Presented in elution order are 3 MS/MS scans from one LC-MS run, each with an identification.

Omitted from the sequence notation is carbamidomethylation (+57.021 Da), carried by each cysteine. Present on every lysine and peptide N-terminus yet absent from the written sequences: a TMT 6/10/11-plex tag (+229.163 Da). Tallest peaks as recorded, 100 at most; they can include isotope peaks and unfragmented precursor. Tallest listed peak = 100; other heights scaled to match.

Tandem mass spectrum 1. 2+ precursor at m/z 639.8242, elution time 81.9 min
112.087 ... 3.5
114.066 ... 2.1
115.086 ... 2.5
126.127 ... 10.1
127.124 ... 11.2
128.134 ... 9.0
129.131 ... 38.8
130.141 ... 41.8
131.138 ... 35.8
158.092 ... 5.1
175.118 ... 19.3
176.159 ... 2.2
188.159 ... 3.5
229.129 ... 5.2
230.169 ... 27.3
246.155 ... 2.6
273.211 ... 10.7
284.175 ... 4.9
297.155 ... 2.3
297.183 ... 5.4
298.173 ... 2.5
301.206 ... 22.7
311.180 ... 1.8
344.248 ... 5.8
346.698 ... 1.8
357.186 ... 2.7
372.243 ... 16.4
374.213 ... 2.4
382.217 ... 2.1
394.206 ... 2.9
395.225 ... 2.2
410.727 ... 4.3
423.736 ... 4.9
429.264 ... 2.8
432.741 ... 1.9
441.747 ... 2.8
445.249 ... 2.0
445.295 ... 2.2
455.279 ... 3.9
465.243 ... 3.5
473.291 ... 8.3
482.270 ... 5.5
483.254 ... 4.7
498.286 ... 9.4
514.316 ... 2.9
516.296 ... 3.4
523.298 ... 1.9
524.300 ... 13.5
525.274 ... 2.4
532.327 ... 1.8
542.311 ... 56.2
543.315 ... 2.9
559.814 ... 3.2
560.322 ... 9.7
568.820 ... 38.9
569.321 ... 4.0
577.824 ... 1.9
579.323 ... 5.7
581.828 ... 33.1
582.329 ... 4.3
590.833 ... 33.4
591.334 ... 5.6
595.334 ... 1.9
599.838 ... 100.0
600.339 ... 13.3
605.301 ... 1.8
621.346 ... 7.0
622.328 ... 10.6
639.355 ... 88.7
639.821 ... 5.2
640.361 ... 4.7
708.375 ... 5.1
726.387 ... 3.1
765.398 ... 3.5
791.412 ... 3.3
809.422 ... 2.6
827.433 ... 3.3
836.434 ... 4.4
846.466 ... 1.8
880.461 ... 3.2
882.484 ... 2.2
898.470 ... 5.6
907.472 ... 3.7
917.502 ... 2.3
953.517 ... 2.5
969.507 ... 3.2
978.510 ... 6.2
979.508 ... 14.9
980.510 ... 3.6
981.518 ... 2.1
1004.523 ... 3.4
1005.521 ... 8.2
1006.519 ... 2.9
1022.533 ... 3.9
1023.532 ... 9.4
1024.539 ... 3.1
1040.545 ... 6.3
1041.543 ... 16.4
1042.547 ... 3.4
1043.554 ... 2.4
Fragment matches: 175.118 y1 +R, 246.155 y2 +A, 374.213 y4 +GA, 445.249 y5 +A, 301.206 b1 +A, 372.243 b2 +A, 473.291 b3 +T, 158.092 y1-NH3, 229.129 y2-NH3, 357.186 y4-NH3, 525.274 y6-NH3, 622.328 y7-NH3, 708.375 y8-H3PO4, 809.422 y9-H3PO4, 880.461 y10-H3PO4, 455.279 b3-H2O, 273.211 a1, 344.248 a2, 445.295 a3, 590.833 precursor-H3PO4++, 639.821 precursor++, 297.155 internal PAGA, 394.206 internal PPAGA, 465.243 internal PPAGAA, 112.087 Imm-R-NH3, 230.169 intact tag, 126.127 tag reporter, 127.124 tag reporter, 128.134 tag reporter, 129.131 tag reporter, 130.141 tag reporter, 131.138 tag reporter, 591.334 precursor-H3PO4++ isotope
Possible sequences:
  AATS[+79.9663]PPAGAAR (probable, 95%)
PTMs: phosphorylation on S4; Monoisotopic mass: 1277.6332 Da

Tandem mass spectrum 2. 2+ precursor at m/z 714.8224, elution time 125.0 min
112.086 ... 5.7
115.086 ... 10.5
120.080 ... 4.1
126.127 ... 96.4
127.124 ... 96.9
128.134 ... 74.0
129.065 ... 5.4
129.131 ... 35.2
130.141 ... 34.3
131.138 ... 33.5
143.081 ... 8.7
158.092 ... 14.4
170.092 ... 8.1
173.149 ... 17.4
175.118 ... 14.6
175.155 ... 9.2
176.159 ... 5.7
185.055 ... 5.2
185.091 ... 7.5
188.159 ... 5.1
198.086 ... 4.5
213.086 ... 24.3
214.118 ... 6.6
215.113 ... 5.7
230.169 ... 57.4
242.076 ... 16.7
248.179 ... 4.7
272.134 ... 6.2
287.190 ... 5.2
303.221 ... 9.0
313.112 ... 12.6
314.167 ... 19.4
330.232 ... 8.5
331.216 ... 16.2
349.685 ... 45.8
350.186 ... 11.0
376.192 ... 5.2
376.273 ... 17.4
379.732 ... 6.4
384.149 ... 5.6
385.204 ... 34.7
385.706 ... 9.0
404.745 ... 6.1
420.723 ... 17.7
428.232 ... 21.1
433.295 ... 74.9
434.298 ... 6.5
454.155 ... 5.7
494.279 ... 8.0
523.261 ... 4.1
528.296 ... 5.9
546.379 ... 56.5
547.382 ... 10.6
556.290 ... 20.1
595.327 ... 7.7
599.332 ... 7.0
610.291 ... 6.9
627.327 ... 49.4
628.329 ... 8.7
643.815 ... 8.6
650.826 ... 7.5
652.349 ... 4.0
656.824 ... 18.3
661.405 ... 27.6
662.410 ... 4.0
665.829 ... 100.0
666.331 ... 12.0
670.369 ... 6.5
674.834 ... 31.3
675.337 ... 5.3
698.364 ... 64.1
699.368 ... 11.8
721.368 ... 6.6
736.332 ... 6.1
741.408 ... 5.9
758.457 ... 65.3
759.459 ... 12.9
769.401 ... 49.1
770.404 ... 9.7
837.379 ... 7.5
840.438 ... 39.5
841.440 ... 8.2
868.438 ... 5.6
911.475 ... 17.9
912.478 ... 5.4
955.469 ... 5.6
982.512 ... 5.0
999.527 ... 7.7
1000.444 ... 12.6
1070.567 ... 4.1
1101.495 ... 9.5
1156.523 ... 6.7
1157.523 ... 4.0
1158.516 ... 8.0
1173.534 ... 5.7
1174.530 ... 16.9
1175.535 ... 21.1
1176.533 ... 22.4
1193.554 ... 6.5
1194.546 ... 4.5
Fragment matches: 175.118 y1 +R, 376.192 y4 +SGG, 610.291 y6 +FS, 331.216 b1 +T, 494.279 b2 +Y, 595.327 b3 +T, 652.349 b4 +G, 158.092 y1-NH3, 215.113 y2-NH3, 272.134 y3-NH3, 736.332 y8-H3PO4, 837.379 y9-H3PO4, 1000.444 y10-H3PO4, 721.368 b5-H3PO4, 868.438 b6-H3PO4, 955.469 b7-H3PO4, 303.221 a1, 665.829 precursor-H3PO4++, 112.086 Imm-R-NH3, 120.080 Imm-F, 230.169 intact tag, 126.127 tag reporter, 127.124 tag reporter, 128.134 tag reporter, 129.131 tag reporter, 130.141 tag reporter, 131.138 tag reporter, 666.331 precursor-H3PO4++ isotope
Possible sequences:
  TYTGS[+79.9663]FSSGGR (secure, 99%)
PTMs: phosphorylation on S5; Monoisotopic mass: 1427.6285 Da

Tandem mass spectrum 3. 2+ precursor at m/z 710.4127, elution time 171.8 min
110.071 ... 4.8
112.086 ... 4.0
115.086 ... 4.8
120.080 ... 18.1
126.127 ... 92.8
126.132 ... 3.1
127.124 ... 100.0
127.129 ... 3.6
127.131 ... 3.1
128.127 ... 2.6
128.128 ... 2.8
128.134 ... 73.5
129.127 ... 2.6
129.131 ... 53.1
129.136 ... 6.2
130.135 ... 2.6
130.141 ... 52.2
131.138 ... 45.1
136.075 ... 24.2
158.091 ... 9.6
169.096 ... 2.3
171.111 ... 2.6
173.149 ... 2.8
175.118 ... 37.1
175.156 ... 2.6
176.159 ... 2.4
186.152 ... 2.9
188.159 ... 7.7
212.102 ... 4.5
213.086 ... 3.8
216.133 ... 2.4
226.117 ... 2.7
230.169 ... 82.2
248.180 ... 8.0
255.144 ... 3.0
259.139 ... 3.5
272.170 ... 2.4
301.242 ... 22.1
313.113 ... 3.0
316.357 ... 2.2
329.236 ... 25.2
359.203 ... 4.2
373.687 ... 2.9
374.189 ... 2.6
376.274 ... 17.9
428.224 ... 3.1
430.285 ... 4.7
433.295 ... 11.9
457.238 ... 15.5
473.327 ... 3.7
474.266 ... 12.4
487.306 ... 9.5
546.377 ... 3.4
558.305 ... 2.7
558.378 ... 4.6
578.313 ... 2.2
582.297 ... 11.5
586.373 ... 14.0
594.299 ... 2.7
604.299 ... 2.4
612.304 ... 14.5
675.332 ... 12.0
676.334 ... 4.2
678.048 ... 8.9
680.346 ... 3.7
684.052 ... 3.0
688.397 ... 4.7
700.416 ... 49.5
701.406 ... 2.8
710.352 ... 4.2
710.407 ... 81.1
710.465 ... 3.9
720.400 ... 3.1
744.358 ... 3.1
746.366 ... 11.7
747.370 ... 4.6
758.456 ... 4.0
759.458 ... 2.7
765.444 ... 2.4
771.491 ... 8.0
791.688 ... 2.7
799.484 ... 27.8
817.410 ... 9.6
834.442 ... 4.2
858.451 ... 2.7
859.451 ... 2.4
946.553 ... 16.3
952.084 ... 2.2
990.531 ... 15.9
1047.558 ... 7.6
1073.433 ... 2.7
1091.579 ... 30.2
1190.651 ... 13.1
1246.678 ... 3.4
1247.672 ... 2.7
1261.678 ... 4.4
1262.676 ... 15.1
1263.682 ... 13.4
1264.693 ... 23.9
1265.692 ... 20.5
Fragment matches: 175.118 y1 +R, 474.266 y4 +PTT, 720.400 y6 +VF, 834.442 y7 +N, 990.531 y9 +GV, 1091.579 y10 +T, 329.236 b1 +V, 430.285 b2 +T, 487.306 b3 +G, 586.373 b4 +V, 700.416 b5 +N, 799.484 b6 +V, 946.553 b7 +F, 158.091 y1-NH3, 259.139 y2-NH3, 359.203 y3-H2O, 457.238 y4-NH3, 817.410 y7-NH3, 301.242 a1, 558.378 a4, 771.491 a6, 701.406 precursor-H2O++, 710.407 precursor++, 112.086 Imm-R-NH3, 120.080 Imm-F, 230.169 intact tag, 126.127 tag reporter, 126.132 tag reporter, 127.124 tag reporter, 127.129 tag reporter, 127.131 tag reporter, 128.127 tag reporter, 128.128 tag reporter, 128.134 tag reporter, 129.127 tag reporter, 129.131 tag reporter, 129.136 tag reporter, 130.135 tag reporter, 130.141 tag reporter, 131.138 tag reporter
Possible sequences:
  VTGVNVFPTTR (secure, 99%)
PTMs: only the fixed ones; Monoisotopic mass: 1418.8085 Da

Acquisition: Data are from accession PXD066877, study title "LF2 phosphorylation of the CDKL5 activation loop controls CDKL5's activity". The sample comes from Chlamydomonas reinhardtii. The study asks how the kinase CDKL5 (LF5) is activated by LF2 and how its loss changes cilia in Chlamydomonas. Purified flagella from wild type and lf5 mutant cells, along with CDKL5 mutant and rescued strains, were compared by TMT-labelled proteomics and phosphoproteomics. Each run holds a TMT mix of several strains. Digest: trypsin. Dissociation method: HCD.